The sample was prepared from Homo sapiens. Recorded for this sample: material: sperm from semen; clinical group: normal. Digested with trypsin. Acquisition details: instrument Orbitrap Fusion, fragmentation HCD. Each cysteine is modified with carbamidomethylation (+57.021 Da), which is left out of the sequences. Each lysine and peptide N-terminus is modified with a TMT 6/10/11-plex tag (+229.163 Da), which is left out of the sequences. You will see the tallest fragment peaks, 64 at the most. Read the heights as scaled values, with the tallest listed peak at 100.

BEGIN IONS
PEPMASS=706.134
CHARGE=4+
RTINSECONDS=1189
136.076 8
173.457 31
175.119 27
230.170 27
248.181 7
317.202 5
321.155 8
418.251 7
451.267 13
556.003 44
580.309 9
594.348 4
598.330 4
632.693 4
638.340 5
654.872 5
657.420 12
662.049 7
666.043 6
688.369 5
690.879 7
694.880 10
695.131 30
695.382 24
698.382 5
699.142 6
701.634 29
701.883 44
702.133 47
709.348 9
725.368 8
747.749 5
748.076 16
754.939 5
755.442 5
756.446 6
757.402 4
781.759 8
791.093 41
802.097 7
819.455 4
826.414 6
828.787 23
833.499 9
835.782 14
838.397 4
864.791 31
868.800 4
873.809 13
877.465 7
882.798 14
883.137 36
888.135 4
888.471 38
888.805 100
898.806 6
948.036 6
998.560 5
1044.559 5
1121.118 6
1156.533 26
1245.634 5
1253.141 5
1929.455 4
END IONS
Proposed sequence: STYGSTTNDKLKEEELYR
Confidence: near certain, 99%
Mods: only the fixed ones; Theoretical neutral mass: 2820.5114 Da; Matched intensity: 56%; Bonds covered: 17 of 17; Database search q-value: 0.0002; Species: Homo sapiens; Order not fixed by the main ion series: none
Identified fragments:
  175.119 y1 +R
  451.267 y3 +LY
  580.309 y4 +E
  709.348 y5 +E
  838.397 y6 +E
  598.330 y7²⁺ +K
  654.872 y8²⁺ +L
  833.499 y9²⁺ +K
  556.003 y9³⁺
  594.348 y10³⁺ +D
  948.036 y11²⁺ +N
  998.560 y12²⁺ +T
  666.043 y12³⁺
  1121.118 y15²⁺ +GST
  747.749 y15³⁺
  802.097 y16³⁺ +Y
  835.782 y17³⁺ +T
  317.202 b1 +S
  418.251 b2 +T
  638.340 b4 +YG
  725.368 b5 +S
  826.414 b6 +T
  1156.533 b9 +TND
  757.402 b10²⁺ +K
  662.049 b12³⁺ +LK
  748.076 b14³⁺ +EE
  791.093 b15³⁺ +E
  828.787 b16³⁺ +L
  883.137 b17³⁺ +Y
  321.155 y2-NH3
  701.634 p-H2O⁴⁺
  701.883 p-NH3⁴⁺
  136.076 immonium Y
  230.170 whole tag
  702.133 p-NH3⁴⁺+i